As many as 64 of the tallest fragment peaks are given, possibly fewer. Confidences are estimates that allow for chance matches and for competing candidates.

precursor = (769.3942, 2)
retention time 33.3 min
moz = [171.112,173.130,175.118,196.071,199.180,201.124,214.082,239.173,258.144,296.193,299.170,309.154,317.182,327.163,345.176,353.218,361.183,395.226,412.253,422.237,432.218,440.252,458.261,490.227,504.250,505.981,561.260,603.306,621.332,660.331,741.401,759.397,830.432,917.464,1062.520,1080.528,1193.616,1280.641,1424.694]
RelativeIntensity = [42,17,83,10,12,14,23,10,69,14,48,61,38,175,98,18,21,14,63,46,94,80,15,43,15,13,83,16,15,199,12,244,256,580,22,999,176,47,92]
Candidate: IGSSIYSAVVEAADR, secure
Modified residues: none; Error: -2.9 ppm; Intensity explained: 89%; Measured neutral mass: 1536.774 Da
Fragment annotation: [(175.118, "y_1 +R"), (361.183, "y_3 +AD"), (432.218, "y_4 +A"), (561.260, "y_5 +E"), (660.331, "y_6 +V"), (759.397, "y_7 +V"), (830.432, "y_8 +A"), (917.464, "y_9 +S"), (1080.528, "y_10 +Y"), (1193.616, "y_11 +I"), (1280.641, "y_12 +S"), (1424.694, "y_14 +GS"), (171.112, "b_2 +IG"), (258.144, "b_3 +S"), (345.176, "b_4 +S"), (458.261, "b_5 +I"), (1062.520, "y_10-H2O"), (327.163, "b_4-H2O"), (440.252, "b_5-H2O"), (603.306, "b_6-H2O"), (317.182, "a_4"), (201.124, "int SI")]

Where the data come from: Organism(s): Arabidopsis thaliana. enzyme=trypsin.